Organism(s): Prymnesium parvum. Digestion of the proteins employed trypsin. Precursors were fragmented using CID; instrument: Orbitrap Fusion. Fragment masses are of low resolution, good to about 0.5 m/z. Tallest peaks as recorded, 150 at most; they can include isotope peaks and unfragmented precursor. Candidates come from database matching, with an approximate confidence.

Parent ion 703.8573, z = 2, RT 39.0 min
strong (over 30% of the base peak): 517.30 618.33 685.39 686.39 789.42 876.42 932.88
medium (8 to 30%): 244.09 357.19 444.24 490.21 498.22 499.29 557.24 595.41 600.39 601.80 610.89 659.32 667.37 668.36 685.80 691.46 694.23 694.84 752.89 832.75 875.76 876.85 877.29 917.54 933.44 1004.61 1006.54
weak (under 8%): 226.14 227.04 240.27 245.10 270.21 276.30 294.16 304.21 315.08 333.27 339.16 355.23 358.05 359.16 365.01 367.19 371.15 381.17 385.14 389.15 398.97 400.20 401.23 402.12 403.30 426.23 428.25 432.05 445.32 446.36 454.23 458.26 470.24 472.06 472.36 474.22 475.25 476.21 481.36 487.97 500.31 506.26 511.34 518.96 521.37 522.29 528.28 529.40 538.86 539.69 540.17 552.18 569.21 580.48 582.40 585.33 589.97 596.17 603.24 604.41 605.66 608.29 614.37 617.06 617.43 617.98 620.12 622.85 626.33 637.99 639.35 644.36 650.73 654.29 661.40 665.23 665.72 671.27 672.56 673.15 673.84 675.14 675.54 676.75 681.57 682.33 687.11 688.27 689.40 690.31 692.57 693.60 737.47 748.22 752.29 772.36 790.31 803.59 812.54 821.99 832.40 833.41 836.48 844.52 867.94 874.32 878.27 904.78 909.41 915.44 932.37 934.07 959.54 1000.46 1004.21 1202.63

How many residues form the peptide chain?
It contains 14 residues.

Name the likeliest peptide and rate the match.
VSSESKPPPPPVDA (confidence 0.99)

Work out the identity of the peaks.
y8 (789.42) | b6 (618.33) | parent-H2O++ (694.84) | b12++ or y12-H2O++ (601.80) | y10 (1004.61) | y12++ (610.89) | b13++ (659.32) | y9 (917.54) | b10 (1006.54) | y5 (498.22) | y6 (595.41) | b6-H2O (600.39) | b5 (490.21) | y4 (401.23) | b9 (909.41) | b4-H2O (385.14) | y8 iso1 (790.31) | y3 (304.21)

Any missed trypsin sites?
No, none.

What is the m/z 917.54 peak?
Peak at m/z 917.54, assigned y9: the last 9 residues (KPPPPPVDA), charge 1+.

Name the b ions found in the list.
b5, b6, b9, b10 and b13.

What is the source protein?
RRM domain-containing protein (AB1Y20_017957, A0AB34JN50), residues 377 to 390.